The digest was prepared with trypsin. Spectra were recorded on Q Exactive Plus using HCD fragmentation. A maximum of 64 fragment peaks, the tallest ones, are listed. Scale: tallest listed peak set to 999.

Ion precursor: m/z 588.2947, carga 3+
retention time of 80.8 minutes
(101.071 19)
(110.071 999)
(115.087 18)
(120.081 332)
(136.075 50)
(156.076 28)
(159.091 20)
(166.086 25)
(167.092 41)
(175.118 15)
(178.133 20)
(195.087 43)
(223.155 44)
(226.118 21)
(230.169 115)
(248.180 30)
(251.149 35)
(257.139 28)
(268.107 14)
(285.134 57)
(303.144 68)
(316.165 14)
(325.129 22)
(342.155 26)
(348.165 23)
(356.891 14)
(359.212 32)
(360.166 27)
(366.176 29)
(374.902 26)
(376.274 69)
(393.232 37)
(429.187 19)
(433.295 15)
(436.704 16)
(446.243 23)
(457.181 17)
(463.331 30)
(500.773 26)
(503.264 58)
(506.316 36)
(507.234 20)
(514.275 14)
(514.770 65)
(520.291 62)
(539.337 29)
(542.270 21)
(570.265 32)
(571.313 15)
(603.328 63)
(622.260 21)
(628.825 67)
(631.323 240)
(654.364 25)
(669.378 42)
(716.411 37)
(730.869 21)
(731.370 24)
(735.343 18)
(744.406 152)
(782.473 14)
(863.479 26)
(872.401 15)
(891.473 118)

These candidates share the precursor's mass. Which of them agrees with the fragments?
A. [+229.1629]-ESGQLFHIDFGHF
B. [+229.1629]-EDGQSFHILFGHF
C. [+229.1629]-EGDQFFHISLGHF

Best fit: A

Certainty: 0.99
Peak labels:
| m/z | ion |
|---|---|
| 110.071 | H immonium |
| 120.081 | F immonium |
| 631.323 | b4 |
| 744.406 | b5 |
| 891.473 | b6 |
| 230.169 | tag ion |
| 303.144 | y2 |
| 628.825 | b9++ |
| 514.770 | b7++ |
| 603.328 | a4 |
| 503.264 | b3 |
| 285.134 | y2-H2O |
| 223.155 | HI-CO internal |
| 195.087 | GH internal |
| 167.092 | GH-CO internal |
| 716.411 | a5 |
| 251.149 | HI internal |
| 359.212 | b1 |
| 366.176 | HID internal |
| 360.166 | y3 |
| 342.155 | y3-H2O |
| 863.479 | a6 |
| 166.086 | y1 |
| 731.370 | b11++ isotope |
| 446.243 | b2 |
| 730.869 | b11++ |
| 622.260 | y5 |
| 507.234 | y4 |
| 101.071 | Q immonium |
| 735.343 | y6 |
| 457.181 | DFGH internal |
| 436.704 | y7++ |
| 571.313 | b8++ |
| 872.401 | y7 |